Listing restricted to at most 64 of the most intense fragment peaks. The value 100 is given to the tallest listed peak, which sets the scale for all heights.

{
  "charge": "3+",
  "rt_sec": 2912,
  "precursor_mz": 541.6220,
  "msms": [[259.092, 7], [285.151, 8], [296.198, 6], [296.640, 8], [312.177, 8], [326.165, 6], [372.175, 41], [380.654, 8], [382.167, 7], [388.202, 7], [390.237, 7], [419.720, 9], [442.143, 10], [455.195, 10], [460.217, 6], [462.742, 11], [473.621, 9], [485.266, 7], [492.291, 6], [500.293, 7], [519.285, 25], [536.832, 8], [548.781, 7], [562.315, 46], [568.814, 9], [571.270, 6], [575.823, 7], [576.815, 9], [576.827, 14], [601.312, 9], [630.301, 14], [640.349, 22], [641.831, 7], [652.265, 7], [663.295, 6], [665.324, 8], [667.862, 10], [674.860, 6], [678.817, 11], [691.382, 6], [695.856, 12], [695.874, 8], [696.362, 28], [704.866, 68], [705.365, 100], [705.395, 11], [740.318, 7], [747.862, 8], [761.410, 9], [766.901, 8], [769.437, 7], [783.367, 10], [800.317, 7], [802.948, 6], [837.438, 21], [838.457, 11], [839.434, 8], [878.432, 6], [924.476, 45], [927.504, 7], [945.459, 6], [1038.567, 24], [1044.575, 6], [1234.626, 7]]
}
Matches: {"TIEEIISFQHLHR": 0.99}
Mass error: -8.3 ppm
Share of listed intensity explained: 52%
Precursor neutral mass: 1621.844 Da
Order not shown by the fragments: F8-Q9, H10-L11, H12-R13
Peak labels:
y2 312.177
b3-H2O 326.165
internal IEE 372.175
y7²⁺ 462.742
y8²⁺ 519.285
y4 562.315
y9²⁺ 575.823
y10²⁺ 640.349
y11-H2O²⁺ 695.874
y11-NH3²⁺ 696.362
y11²⁺ 704.866
y11²⁺ 13C 705.365
y12²⁺ 761.410
y6 837.438
y7 924.476

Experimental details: The sample under study is from Homo sapiens. Sample conditions: material: esophagogastric junction tissue. For digestion, trypsin was used. Instrument | autoflex.